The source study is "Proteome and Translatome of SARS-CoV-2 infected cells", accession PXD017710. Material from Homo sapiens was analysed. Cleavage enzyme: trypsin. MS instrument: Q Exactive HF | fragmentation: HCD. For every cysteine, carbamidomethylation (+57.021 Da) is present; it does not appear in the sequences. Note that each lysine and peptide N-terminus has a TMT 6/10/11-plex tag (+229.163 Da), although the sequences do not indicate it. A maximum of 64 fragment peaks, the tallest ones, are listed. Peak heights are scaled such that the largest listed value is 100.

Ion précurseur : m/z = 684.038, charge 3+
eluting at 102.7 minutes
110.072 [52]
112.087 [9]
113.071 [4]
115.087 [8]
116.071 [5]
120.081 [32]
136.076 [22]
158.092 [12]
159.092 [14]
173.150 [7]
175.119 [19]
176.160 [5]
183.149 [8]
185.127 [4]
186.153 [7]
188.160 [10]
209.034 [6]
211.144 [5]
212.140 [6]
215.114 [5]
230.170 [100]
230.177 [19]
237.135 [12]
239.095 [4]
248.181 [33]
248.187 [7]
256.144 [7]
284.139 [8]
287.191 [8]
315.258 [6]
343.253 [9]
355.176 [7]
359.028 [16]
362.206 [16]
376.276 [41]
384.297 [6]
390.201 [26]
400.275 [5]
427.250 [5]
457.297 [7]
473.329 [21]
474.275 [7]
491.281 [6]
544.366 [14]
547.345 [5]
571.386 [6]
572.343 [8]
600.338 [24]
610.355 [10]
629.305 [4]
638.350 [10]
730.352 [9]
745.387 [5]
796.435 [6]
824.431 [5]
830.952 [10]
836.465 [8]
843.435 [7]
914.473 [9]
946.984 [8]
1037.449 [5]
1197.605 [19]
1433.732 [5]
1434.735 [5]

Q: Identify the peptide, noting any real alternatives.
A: CPLPRPWALTFSYGR [almost certain, 99%]

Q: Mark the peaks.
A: 112.087 R-NH3 immonium; 120.081 F immonium; 136.076 Y immonium; 158.092 y1-NH3; 159.092 W immonium; 175.119 y1; 215.114 y2-NH3; 230.170 intact tag; 355.176 internal-PWA; 362.206 a1; 390.201 b1; 427.250 b5^2+; 572.343 a3; 600.338 b3; 629.305 y5; 730.352 y6; 830.952 y14^2+; 836.465 b5-NH3; 843.435 y7; 914.473 y8; 1197.605 y10; 1433.732 y12-NH3; 1434.735 y12-NH3 M+1

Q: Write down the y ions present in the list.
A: y1, y5, y6, y7, y8, y10 and y14.

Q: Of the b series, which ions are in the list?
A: b1, b3 and b5.